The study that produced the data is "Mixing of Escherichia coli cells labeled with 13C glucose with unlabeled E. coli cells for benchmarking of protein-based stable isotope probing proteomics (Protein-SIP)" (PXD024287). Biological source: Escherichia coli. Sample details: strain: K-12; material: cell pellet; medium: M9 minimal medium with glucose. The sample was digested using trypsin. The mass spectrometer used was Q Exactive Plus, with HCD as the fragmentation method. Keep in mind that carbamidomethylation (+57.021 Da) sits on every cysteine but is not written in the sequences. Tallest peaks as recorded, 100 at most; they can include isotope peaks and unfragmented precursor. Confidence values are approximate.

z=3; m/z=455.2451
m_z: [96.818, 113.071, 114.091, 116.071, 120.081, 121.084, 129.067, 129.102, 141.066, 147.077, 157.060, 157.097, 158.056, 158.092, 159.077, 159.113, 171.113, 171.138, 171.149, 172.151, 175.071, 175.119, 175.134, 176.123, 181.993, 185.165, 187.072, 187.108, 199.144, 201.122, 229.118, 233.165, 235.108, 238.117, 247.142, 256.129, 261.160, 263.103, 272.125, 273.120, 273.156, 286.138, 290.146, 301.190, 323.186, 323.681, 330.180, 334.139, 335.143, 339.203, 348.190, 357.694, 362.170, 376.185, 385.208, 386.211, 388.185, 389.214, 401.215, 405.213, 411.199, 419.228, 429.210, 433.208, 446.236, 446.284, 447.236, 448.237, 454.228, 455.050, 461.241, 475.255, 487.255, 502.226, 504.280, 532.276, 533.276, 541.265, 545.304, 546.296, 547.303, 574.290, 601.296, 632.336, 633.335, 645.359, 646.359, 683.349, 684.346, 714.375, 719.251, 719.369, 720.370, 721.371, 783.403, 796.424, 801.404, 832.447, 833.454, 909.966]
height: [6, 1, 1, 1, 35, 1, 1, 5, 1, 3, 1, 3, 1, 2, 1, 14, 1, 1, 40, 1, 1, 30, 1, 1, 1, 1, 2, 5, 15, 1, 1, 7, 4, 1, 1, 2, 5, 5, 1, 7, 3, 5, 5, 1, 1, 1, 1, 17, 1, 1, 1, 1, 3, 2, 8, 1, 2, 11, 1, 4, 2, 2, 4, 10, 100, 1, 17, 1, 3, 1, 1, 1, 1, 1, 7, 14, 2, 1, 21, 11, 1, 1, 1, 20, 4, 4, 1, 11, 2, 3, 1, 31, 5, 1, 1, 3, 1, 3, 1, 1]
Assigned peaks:
175.119: y1
290.146: y2
389.214: y3
446.236: y4
545.304: y5
273.156: y5++
632.336: y6
719.369: y7
832.447: y8
199.144: b2
385.208: b4
532.276: b5
645.359: b6
158.092: y1-NH3
273.120: y2-NH3
429.210: y4-NH3
574.290: y11-H2O++
714.375: b7-H2O
171.149: a2
504.280: a5
129.102: internal VG-CO
147.077: internal SS-CO
157.060: internal SS-H2O
157.097: internal VG
159.077: internal AD-CO
159.113: internal SV-CO
171.113: internal VA
175.071: internal SS
187.072: internal AD
187.108: internal SV
201.122: internal LS
233.165: internal FL-CO
235.108: internal DF-CO
261.160: internal FL
263.103: internal DF
272.125: internal GVD
286.138: internal VAD
330.180: internal FLS-H2O
334.139: internal ADF
348.190: internal FLS
376.185: internal DFL
433.208: internal VADF
120.081: immonium F
121.084: immonium F 13C
172.151: a2 13C
176.123: y1 13C
335.143: internal ADF 13C
386.211: b4 13C
447.236: y4 13C
448.237: y4 13C2
533.276: b5 13C
633.335: y6 13C
646.359: b6 13C
720.370: y7 13C
721.371: y7 13C2
833.454: y8 13C
Hits:
1) VVADFLSSVGVDR [0.99]
Monoisotopic mass: 1362.7143 Da | Share of listed intensity explained: 86% | Order not shown by the fragments: A3-D4